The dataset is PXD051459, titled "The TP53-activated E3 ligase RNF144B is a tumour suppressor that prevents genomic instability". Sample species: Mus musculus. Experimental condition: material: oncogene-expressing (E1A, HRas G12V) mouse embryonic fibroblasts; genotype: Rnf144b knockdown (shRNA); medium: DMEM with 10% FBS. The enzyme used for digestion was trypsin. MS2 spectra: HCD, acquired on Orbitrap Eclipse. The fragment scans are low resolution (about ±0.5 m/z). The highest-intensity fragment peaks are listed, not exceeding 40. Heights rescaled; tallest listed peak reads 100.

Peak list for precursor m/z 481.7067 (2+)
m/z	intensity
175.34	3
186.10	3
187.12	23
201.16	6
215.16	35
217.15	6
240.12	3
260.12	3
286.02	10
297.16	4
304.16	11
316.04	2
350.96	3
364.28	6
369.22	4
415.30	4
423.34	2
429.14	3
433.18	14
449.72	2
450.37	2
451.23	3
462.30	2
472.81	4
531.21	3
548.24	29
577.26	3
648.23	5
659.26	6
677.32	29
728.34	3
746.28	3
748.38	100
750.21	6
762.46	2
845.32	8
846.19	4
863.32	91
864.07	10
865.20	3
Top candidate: VDAEDEER
Reliability: 99%
Other possibilities: none found
Calculated mass: 961.3989 Da
Share of listed intensity explained: 77%
Cleavages seen: 6 of 7
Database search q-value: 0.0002
Organism: Mus musculus
Observed mass: 961.399 Da
Order not fixed by the main ion series: E7-R8
Fragment matches: 304.16 (y2 +ER); 433.18 (y3 +E); 548.24 (y4 +D); 677.32 (y5 +E); 748.38 (y6 +A); 863.32 (y7 +D); 215.16 (b2 +VD); 286.02 (b3 +A); 531.21 (y4-NH3); 845.32 (y7-H2O); 187.12 (a2); 472.81 (precursor-H2O 2+); 846.19 (y7-H2O M+1)